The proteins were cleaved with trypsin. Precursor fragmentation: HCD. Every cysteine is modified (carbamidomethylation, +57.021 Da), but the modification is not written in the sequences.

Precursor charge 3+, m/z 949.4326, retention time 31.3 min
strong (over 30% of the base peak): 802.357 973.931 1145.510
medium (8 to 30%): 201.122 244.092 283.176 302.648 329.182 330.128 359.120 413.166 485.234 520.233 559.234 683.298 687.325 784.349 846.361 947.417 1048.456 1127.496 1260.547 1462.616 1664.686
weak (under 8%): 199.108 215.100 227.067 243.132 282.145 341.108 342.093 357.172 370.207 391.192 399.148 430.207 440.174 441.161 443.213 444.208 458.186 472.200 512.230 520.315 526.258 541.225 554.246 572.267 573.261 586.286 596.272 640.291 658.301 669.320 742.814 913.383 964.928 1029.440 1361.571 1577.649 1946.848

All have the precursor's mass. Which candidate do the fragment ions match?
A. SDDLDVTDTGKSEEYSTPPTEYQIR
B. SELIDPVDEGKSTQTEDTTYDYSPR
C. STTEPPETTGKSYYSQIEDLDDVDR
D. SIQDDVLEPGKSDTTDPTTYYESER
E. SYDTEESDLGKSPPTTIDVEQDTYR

Answer D: SIQDDVLEPGKSDTTDPTTYYESER.

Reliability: 99%
Peaks accounted for: {"internal PT": 199.108, "b2+": 201.122, "internal DV": 215.100, "internal LE": 243.132, "internal QD": 244.092, "internal PGK": 283.176, "b3+": 329.182, "internal DDV": 330.128, "internal QDD": 359.120, "internal PGKS": 370.207, "y3+": 391.192, "internal DDVL": 443.213, "b4+": 444.208, "internal QDDV": 458.186, "internal IQDD": 472.200, "internal PGKSD": 485.234, "y4+": 520.233, "b5-H2O+": 541.225, "b5+": 559.234, "y9++": 573.261, "b6-H2O+": 640.291, "b6+": 658.301, "y5+": 683.298, "y6+": 846.361, "y7+": 947.417, "y17-H2O++": 964.928, "y17++": 973.931, "y18-H2O++": 1029.440, "y8+": 1048.456, "y9-H2O+": 1127.496, "y9+": 1145.510, "y10+": 1260.547, "y11+": 1361.571, "y12+": 1462.616, "y13+": 1577.649, "y14+": 1664.686, "y17+": 1946.848}